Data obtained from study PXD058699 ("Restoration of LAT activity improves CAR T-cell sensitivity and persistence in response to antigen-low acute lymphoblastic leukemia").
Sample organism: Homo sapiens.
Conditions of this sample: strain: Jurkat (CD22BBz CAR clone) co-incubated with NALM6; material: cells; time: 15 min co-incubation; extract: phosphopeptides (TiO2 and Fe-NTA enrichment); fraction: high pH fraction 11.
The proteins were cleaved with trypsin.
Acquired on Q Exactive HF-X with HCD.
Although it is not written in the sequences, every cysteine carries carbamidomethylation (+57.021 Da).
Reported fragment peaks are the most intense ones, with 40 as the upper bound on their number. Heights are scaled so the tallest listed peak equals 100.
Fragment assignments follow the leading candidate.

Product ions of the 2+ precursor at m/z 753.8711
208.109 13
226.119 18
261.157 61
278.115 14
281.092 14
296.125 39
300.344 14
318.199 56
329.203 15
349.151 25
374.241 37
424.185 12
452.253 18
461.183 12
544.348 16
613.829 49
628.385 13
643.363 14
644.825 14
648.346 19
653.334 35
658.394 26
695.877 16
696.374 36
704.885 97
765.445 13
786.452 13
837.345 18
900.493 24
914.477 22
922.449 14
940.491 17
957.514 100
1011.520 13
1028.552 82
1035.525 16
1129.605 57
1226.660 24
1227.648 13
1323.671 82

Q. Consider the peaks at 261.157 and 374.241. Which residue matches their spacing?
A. Gap of 113.084 observed, consistent with residue mass 113.084 for leucine or isoleucine (L/I).

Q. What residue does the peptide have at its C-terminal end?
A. The residue is lysine (K).

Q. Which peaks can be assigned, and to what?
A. y(2) +NK at 261.16 | y(3) +L at 374.24 | y(5) +GL at 544.35 | y(6) +N at 658.39 | y(7) +Q at 786.45 | y(8) +N at 900.49 | y(9) +G at 957.51 | y(10) +A at 1028.55 | y(11) +T at 1129.61 | y(12) +P at 1226.66 | y(12)++ at 613.83 | b(2) +IS(ph) at 281.09 | y(9)-NH3 at 940.49 | y(10)-NH3 at 1011.52 | y(13)-H3PO4++ at 648.35 | b(4)-H2O at 461.18 | b(5)-H3PO4 at 452.25 | b(10)-H3PO4 at 922.45 | b(11)-H3PO4 at 1035.53 | parent-H3PO4++ at 704.89

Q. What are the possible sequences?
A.
* IS(ph)PTAGNQNGLLNK [99%]

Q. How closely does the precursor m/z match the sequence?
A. The calculated m/z comes out at 753.8692, for an error of +2.5 ppm.